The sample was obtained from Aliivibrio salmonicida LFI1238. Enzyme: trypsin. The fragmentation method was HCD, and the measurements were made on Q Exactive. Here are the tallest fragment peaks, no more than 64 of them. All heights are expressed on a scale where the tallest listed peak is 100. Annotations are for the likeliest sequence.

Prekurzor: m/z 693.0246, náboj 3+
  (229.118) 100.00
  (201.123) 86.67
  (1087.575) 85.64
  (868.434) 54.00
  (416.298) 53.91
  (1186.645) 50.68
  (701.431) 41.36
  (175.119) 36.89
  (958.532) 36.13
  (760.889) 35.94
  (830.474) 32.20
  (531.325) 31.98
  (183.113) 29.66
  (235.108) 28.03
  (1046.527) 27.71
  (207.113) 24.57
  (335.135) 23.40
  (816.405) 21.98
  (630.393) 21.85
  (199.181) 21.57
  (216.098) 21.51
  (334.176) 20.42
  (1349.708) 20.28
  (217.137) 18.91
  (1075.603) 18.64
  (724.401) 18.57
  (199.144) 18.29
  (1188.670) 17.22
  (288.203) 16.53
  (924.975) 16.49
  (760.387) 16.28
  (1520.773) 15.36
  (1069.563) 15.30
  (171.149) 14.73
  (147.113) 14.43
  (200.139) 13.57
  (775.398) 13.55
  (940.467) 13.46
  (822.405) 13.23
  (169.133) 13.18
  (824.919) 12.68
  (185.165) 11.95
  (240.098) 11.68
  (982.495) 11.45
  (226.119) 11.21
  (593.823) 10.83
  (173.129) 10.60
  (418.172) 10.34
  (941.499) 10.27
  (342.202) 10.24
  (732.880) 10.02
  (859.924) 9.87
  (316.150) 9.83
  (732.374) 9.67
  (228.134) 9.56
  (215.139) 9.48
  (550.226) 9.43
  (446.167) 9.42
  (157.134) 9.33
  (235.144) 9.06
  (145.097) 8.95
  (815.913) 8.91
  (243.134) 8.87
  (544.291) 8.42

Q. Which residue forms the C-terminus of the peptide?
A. R (arginine).

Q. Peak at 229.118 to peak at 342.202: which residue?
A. Gap of 113.084 observed, consistent with residue mass 113.084 for leucine or isoleucine (L/I).

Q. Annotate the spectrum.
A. y(1) +R (175.119) | y(2) +L (288.203) | y(3) +K (416.298) | y(4) +D (531.325) | y(5) +V (630.393) | y(6) +A (701.431) | y(7) +E (830.474) | y(8) +Q (958.532) | y(9) +E (1087.575) | y(9) 2+ (544.291) | y(10) +V (1186.645) | y(10) 2+ (593.823) | y(11) +Y (1349.708) | y(12) 2+ +N (732.374) | y(13) +G (1520.773) | y(13) 2+ (760.889) | y(14) 2+ +Q (824.919) | y(15) 2+ +S (868.434) | y(16) 2+ +I (924.975) | y(17) 2+ +D (982.495) | b(2) +ID (229.118) | b(3) +I (342.202) | y(3)-NH3 2+ (200.139) | y(8)-NH3 (941.499) | y(9)-H2O (1069.563) | y(14)-H2O 2+ (815.913) | y(14)-NH3 2+ (816.405) | y(15)-NH3 2+ (859.924) | a(2) (201.123) | int SQ (216.098) | int DIS (316.150) | int GNY (335.135) | y(12) 2+ isotope (732.880)

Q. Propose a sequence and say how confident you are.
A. IDISQGNYVEQEAVDKLR [firm]

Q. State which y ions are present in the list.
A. y1, y2, y3, y4, y5, y6, y7, y8, y9, y10, y11, y12, y13, y14, y15, y16 and y17.

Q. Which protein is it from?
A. Outer membrane protein assembly factor BamE (bamE, B6EKA6), residues 30 to 47.

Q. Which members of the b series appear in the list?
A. b2 and b3.